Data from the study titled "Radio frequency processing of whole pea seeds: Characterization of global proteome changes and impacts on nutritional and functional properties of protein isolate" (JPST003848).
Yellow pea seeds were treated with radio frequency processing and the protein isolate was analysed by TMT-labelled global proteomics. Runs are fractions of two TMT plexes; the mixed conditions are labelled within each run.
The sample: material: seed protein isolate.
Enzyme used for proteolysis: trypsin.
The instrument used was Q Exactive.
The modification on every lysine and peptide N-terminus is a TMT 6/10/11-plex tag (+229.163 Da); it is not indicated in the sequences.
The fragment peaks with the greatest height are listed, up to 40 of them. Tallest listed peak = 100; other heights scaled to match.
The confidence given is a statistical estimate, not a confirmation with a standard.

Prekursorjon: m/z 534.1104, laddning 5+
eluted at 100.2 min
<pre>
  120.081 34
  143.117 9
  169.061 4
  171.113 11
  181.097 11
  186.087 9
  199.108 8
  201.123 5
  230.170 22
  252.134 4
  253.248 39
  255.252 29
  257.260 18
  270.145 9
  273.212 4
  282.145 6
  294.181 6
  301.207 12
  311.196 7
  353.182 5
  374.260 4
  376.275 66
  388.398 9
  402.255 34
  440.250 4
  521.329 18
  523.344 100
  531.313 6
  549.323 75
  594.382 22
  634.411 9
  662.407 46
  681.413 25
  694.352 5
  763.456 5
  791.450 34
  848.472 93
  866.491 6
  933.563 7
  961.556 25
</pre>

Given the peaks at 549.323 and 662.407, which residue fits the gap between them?
The distance between the peaks is 113.084, which fits the residue mass of leucine or isoleucine (L/I), 113.084.

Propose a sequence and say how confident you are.
* ATFLEGIISSLPTLGAGQSAFK	almost certain

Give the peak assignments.
y1 at 376.275, y2 at 523.344, y3 at 594.382, y4 at 681.413, y6 at 866.491, b1 at 301.207, b2 at 402.255, b3 at 549.323, b4 at 662.407, b5 at 791.450, b6 at 848.472, b7 at 961.556, b3-H2O at 531.313, a1 at 273.212, a2 at 374.260, a3 at 521.329, a4 at 634.411, a5 at 763.456, a7 at 933.563, int. GI-CO at 143.117, int. GI at 171.113, int. PT-H2O at 181.097, int. GQ at 186.087, int. PT at 199.108, int. IS at 201.123, int. PTLGA at 440.250, imm. F at 120.081, intact tag at 230.170

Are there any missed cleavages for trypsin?
No missed sites.

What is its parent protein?
Seed linoleate 9S-lipoxygenase-3 (LOX1.3, P09918, Pisum sativum), residues 82 to 103 (other genes whose proteins hold it: 1).

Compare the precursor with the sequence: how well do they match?
We calculate m/z 534.1092, so the error is +2.2 ppm.

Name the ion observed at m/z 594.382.
Peak m/z 594.382 -> y3: the last 3 residues (AFK), charge 1+.